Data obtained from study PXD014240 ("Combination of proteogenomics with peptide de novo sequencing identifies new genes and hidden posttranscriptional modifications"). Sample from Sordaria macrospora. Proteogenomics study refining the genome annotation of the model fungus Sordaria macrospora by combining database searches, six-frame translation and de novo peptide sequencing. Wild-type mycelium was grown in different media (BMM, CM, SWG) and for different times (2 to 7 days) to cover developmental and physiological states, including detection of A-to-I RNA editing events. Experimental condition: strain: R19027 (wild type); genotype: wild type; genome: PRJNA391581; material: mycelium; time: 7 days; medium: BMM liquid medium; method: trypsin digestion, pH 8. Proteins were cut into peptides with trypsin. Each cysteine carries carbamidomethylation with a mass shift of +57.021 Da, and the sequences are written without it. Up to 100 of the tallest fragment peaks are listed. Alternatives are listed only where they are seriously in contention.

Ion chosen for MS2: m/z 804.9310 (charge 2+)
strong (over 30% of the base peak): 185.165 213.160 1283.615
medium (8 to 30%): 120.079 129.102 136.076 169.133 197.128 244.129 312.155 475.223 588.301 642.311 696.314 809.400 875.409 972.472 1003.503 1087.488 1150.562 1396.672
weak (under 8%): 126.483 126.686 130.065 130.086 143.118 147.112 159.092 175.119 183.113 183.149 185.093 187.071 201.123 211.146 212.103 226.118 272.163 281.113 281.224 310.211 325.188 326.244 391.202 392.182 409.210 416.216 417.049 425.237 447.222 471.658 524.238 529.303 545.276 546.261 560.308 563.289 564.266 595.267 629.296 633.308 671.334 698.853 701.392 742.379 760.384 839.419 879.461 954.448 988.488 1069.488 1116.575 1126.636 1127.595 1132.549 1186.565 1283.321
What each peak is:
- y2, 281.113
- y3, 409.210
- y4, 524.238
- y5, 595.267
- y6, 696.314
- y7, 809.400
- y8, 972.472
- y9, 1087.488
- y10, 1186.565
- y11, 1283.615
- y11(2+), 642.311
- y12, 1396.672
- y12(2+), 698.853
- b2, 213.160
- b3, 326.244
- y3-18, 391.202
- y3-17, 392.182
- y8-18, 954.448
- y9-18, 1069.488
- y11-18(2+), 633.308
- a2, 185.165
- int PV-28, 169.133
- int LP-28, 183.149
- int AD, 187.071
- int PV, 197.128
- int LP, 211.146
- int DK, 244.129
- int VLP, 310.211
- int PVD, 312.155
- int TADK, 416.216
- int LPVD, 425.237
- int PVDYI, 588.301
- immonium F, 120.079
- immonium Y, 136.076
Leading candidate: IVLPVDYITADKFD
Estimated confidence: almost certain, 99%
PTMs: none | Calculated mass: 1607.8447 Da | Measured neutral mass: 1607.847 Da | Cleavage: one end was not made by the enzyme | Order taken from the database: I1-V2, F13-D14